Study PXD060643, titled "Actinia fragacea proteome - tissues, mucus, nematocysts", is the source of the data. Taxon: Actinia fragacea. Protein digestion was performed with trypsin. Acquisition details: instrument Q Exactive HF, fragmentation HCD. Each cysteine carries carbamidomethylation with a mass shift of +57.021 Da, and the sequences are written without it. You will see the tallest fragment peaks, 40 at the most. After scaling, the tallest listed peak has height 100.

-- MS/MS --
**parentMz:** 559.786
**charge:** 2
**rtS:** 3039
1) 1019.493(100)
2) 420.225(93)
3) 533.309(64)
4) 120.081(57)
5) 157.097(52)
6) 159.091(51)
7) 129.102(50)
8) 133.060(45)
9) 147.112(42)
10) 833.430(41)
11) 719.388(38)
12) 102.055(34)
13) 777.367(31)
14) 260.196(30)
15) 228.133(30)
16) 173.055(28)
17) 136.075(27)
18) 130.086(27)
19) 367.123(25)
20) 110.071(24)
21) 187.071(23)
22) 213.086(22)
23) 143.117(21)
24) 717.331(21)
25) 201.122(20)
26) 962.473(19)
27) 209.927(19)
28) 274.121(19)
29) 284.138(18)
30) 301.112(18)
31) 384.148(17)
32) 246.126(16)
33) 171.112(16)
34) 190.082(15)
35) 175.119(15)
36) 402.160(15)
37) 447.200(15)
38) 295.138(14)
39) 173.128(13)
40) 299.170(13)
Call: VGENWLCLK, almost certain
Chemical formula: C50H79N13O14S | Theoretical neutral mass: 1117.5590 Da | Matched intensity: 58% | Cleavages seen: 8 of 8 | Precursor neutral mass: 1117.557 Da
Labelled peaks:
mz,ion
1019.493,y8
420.225,y3
533.309,y4
157.097,b2
159.091,imm. W
129.102,a2
147.112,y1
833.430,y6
719.388,y5
102.055,imm. E
260.196,y2
130.086,y1-NH3
187.071,internal GE
962.473,y7
274.121,internal LC
301.112,internal GEN
246.126,internal LC-CO